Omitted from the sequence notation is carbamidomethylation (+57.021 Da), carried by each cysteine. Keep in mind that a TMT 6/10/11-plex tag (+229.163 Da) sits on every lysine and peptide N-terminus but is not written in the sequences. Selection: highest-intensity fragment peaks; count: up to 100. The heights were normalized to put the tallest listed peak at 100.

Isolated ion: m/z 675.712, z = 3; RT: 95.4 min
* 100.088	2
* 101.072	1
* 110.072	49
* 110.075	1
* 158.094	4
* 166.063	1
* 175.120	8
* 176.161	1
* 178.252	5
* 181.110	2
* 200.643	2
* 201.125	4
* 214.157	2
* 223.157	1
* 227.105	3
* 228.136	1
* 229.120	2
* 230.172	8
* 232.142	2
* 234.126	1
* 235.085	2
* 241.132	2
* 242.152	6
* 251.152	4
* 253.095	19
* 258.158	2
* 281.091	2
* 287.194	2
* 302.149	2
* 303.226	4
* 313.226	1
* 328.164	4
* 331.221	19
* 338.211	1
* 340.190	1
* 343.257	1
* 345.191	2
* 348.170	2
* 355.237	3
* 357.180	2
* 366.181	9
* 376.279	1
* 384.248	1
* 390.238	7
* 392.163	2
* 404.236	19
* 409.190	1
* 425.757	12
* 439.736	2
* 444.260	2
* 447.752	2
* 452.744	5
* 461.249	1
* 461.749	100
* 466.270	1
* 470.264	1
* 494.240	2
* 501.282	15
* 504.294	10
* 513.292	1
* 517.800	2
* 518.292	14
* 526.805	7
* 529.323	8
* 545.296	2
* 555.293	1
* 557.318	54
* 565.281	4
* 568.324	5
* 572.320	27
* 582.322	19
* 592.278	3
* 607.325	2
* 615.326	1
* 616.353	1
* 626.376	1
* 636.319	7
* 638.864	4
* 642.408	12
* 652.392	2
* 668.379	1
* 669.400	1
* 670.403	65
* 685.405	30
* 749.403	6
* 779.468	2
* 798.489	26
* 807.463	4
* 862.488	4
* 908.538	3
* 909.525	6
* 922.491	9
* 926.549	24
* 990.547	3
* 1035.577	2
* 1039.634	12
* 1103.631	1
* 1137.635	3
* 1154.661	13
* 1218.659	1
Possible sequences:
#1 TPELHDIQLLAGVSM[Oxidation]R | almost certain
Elemental formula: C85[13C]4H150N23[15N]O27S | Matched intensity: 85% | Bonds covered: 12 of 15 | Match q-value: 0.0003 | Species: Desulfitobacterium hafniense
Interpreted peaks: 101.072 [immonium Q]; 110.072 [immonium H]; 158.094 [y1-NH3]; 175.120 [y1]; 201.125 [int. DI-CO]; 214.157 [int. IQ-CO]; 223.157 [int. LH-CO]; 227.105 [int. PE]; 228.136 [int. AGV]; 229.120 [int. DI]; 230.172 [whole tag]; 242.152 [int. IQ]; 251.152 [int. LH]; 253.095 [int. HD]; 258.158 [y2-CH4SO]; 303.226 [a1]; 331.221 [b1]; 340.190 [int. PEL]; 345.191 [y3-CH4SO]; 355.237 [int. IQL]; 357.180 [int. DIQ]; 366.181 [int. LHD]; 392.163 [y3-NH3]; 404.236 [b5 2+]; 409.190 [y3]; 444.260 [y4-CH4SO]; 452.744 [b6-H2O 2+]; 461.749 [b6 2+]; 470.264 [int. DIQL]; 494.240 [int. HDIQ]; 501.282 [y5-CH4SO]; 518.292 [b7 2+]; 529.323 [a3]; 557.318 [b3]; 565.281 [y5]; 572.320 [y6-CH4SO]; 582.322 [b8 2+]; 592.278 [int. PELHD]; 636.319 [y6]; 638.864 [b9 2+]; 642.408 [a4]; 652.392 [b4-H2O]; 670.403 [b4]; 685.405 [y7-CH4SO]; 749.403 [y7]; 779.468 [a5]; 798.489 [y8-CH4SO]; 807.463 [b5]; 862.488 [y8]; 922.491 [b6]; 926.549 [y9-CH4SO]; 990.547 [y9]; 1035.577 [b7]; 1039.634 [y10-CH4SO]; 1103.631 [y10]; 1154.661 [y11-CH4SO]; 1218.659 [y11]

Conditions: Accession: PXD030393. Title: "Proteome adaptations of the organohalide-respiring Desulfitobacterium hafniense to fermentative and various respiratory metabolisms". This one is from Desulfitobacterium hafniense DCB-2. Sample details: strain: DCB-2; material: cells; extract: OFF-Gel peptide fraction; fraction: 05. Digested with trypsin. Fragmentation: HCD; instrument: Orbitrap Fusion Lumos.